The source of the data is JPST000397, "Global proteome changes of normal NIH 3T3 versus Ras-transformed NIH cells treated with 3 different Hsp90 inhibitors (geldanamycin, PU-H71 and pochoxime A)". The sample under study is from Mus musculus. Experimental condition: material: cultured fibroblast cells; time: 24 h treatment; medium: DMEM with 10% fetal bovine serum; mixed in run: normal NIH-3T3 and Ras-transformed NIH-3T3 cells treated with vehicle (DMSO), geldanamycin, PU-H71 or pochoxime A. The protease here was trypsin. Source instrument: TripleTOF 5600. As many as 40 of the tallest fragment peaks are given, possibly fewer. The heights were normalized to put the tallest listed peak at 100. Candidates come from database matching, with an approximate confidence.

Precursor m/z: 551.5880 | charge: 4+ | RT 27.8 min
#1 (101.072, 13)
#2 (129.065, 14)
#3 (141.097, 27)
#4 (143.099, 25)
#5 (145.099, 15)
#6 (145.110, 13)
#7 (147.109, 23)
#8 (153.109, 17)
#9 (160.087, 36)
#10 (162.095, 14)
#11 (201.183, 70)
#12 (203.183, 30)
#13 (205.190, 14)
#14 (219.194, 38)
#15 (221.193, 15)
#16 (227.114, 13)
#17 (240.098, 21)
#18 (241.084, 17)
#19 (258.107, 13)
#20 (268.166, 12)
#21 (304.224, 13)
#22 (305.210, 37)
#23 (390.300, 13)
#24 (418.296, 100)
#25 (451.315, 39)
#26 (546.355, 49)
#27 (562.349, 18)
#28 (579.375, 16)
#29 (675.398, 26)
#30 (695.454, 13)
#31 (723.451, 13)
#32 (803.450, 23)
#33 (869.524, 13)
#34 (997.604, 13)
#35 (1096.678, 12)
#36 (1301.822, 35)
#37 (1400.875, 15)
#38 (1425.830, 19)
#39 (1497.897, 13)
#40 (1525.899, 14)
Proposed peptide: [iTRAQ8plex]-LQEQVLSRPAVVQK[iTRAQ8plex]
Reliability: 0.99
Also possible: none close
Modifications: an iTRAQ 8-plex tag on the N-terminus and an iTRAQ 8-plex tag on K14; Elemental formula: C84[13C]14H171N27[15N]2O27; Calculated mass: 2202.3310 Da; Intensity explained: 47%; Cleavages seen: 8 of 13; Protein match: Large ribosomal subunit protein bL28m (Mrpl28, Q9D1B9); Position in protein: 238-251; Protein's organism: Mus musculus; Observed mass: 2202.323 Da; Order not fixed by the main ion series: L6-V11
What each peak is: 451.315 y1, 579.375 y2, 1301.822 y9, 1400.875 y10, 418.296 b1, 546.355 b2, 675.398 b3, 803.450 b4, 1525.899 b11, 562.349 y2-NH3, 997.604 b6-H2O, 390.300 a1, 1497.897 a11, 268.166 internal PAV, 101.072 Imm-Q, 305.210 tag ion